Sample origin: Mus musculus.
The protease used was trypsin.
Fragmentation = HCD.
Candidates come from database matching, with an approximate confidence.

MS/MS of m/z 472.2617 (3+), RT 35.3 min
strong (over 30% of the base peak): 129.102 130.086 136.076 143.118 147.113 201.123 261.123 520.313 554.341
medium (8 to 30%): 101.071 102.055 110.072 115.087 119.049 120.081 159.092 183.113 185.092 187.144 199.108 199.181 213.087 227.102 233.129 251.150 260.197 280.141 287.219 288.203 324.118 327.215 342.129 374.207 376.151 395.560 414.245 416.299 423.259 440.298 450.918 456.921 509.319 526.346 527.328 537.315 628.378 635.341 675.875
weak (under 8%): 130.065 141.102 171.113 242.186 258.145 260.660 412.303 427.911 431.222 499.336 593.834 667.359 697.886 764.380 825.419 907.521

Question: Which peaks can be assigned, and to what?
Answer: 147.113 -> y1 +K, 260.197 -> y2 +L, 423.259 -> y3 +Y, 520.313 -> y4 +P, 260.660 -> y4^2+, 635.341 -> y5 +D, 764.380 -> y6 +E, 431.222 -> y7^2+ +P, 171.113 -> b2 +AV, 327.215 -> b3 +R, 440.298 -> b4 +L, 554.341 -> b5 +N, 129.102 -> y1-H2O, 130.086 -> y1-NH3, 242.186 -> y2-H2O, 537.315 -> b5-NH3, 143.118 -> a2, 412.303 -> a4, 526.346 -> a5, 185.092 -> int. DP-CO, 199.108 -> int. PE-CO, 213.087 -> int. DP, 227.102 -> int. PE, 233.129 -> int. PY-CO, 261.123 -> int. PY, 324.118 -> int. PED-H2O, 342.129 -> int. PED, 374.207 -> int. PYL, 376.151 -> int. DPY, 102.055 -> immonium E, 136.076 -> immonium Y

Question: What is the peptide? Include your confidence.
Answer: AVRLNPEDPYLK - 99%

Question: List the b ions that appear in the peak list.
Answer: b2, b3, b4 and b5.

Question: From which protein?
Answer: Antiviral innate immune response effector IFIT1 (Ifit1, Q64282), residues 200 to 211.

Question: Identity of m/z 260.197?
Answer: The peak at m/z 260.197 is assigned to y2, which represents the last 2 residues (LK), charge 1+.

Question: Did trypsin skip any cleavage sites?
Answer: Uncut after R3; total 1.